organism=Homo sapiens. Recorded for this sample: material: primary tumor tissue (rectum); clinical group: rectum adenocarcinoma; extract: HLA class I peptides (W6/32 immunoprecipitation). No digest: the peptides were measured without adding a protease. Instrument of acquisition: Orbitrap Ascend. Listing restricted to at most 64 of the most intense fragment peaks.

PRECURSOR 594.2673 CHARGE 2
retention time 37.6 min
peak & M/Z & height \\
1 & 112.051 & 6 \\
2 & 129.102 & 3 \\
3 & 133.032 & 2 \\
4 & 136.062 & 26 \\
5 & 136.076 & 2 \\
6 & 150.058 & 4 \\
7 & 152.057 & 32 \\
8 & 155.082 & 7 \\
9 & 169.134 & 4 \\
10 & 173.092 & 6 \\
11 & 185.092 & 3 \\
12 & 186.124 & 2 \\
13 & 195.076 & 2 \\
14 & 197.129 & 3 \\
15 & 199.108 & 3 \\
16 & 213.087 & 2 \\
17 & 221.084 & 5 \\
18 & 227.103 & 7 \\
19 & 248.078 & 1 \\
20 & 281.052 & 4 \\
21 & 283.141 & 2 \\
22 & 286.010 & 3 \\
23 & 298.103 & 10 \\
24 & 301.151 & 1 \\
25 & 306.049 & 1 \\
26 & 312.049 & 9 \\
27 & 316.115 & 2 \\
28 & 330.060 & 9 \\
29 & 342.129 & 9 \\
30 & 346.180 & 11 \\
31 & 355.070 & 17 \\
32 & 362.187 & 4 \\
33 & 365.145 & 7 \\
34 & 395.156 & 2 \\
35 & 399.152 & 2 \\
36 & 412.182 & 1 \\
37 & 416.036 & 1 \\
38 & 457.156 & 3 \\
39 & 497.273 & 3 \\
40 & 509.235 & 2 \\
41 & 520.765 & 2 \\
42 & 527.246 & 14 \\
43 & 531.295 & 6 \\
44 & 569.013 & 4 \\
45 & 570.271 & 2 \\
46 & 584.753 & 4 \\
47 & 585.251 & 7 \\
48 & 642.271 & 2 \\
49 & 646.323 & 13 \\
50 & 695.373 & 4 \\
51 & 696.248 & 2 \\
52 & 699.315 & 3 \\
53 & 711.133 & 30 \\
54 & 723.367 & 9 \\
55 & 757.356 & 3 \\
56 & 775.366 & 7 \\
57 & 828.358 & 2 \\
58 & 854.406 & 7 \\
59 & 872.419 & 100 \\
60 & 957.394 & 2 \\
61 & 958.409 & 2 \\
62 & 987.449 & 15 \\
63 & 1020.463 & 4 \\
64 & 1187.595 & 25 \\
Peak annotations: 150.058: y1, 346.180: y3, 531.295: y5, 646.323: y6, 775.366: y7, 872.419: y8, 987.449: y9, 316.115: b3, 757.356: y7-H2O, 854.406: y8-H2O, 298.103: b3-H2O, 395.156: b4-H2O, 696.248: b7-H2O, 1020.463: b10-H2O, 173.092: a2, 301.151: internal DGK, 342.129: internal DPE, 399.152: internal PEDG, 457.156: internal DPED, 527.246: internal PEDGK
Call: EADPEDGKPVM
Confidence in the match: secure, 99%
Formula: C49H78N12O20S
Theoretical neutral mass: 1186.5176 Da
Precursor mass error: +2.1 ppm
Bonds covered: 7 of 10
Species: Homo sapiens
Residues whose order the peaks leave open: E1-A2, G7-K8, P9-V10
Probable co-eluting peptide: QTEEEMTRY, 2+, precursor 593.76. Ions: 570.271: y4, 699.315: y5, 828.358: y6, 957.394: y7